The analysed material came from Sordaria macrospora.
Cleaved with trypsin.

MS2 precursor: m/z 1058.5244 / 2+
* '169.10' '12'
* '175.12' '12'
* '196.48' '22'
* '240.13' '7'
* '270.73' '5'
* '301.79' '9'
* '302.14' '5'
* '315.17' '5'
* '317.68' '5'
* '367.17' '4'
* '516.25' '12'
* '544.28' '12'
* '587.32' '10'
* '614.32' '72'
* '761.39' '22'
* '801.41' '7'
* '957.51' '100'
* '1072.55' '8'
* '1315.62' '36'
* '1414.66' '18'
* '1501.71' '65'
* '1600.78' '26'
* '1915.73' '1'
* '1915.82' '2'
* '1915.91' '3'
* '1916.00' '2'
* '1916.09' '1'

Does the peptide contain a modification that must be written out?
Yes, the peptide bears oxidation on M5.

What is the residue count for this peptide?
Peptide length = 19 residues.

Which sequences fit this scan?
{"APISM[Oxidation]VSVENDPVFPNEVR": 0.99}

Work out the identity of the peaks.
- y1, 175.12
- y5, 614.32
- y6, 761.39
- y8, 957.51
- y9, 1072.55
- y11, 1315.62
- y13, 1501.71
- y14, 1600.78
- b2, 169.10
- b5, 516.25
- b8, 801.41
- internal PISM[Oxidation]V, 544.28

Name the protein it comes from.
Dienelactone hydrolase domain-containing protein (SMACR_06577, A0A8S8ZXI1), residues 315 to 333.

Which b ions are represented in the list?
b2, b5 and b8.

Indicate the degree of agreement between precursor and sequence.
The m/z should be 1058.5226 in theory, so the error is +1.7 ppm.

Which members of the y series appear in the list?
y1, y5, y6, y8, y9, y11, y13 and y14.